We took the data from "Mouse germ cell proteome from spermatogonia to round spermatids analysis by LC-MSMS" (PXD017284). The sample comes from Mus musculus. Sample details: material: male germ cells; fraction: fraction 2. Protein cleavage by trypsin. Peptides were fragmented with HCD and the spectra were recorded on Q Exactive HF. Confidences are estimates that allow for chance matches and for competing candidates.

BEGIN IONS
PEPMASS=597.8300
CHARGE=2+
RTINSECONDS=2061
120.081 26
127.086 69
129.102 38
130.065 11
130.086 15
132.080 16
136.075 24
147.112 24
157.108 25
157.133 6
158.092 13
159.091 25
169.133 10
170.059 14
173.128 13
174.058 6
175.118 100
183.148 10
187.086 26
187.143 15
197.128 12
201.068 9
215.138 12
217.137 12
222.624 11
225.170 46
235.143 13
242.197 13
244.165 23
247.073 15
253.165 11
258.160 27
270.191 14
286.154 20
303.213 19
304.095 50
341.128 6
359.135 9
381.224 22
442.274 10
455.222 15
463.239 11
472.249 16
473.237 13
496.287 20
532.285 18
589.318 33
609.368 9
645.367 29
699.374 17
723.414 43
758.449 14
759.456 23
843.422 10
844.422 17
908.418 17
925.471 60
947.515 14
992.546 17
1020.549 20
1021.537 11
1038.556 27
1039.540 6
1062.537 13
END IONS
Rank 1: RLPELNPAER (prob. 0.99)
Modified residues: none; Formula: C51H87N17O16; Calculated monoisotopic mass: 1193.6517 Da; Intensity explained: 38%; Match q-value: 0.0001; From protein: Galactose-1-phosphate uridylyltransferase (Galt, Q03249); Location: 263-272; Taxon: Mus musculus; Precursor neutral mass: 1193.645 Da; Residues the ladder does not order: P3-E4, P7-E9
Annotated peaks: 157.108 [y1-H2O] | 158.092 [y1-NH3] | 175.118 [y1] | 242.197 [a2] | 253.165 [b2-NH3] | 270.191 [b2] | 286.154 [y2-H2O] | 455.222 [y4-NH3] | 463.239 [y8^2] | 472.249 [y4] | 496.287 [b4] | 589.318 [parent-NH3^2] | 609.368 [b5] | 699.374 [y6] | 723.414 [b6] | 925.471 [y8] | 992.546 [a9] | 1020.549 [b9] | 1021.537 [y9-NH3] | 1038.556 [y9]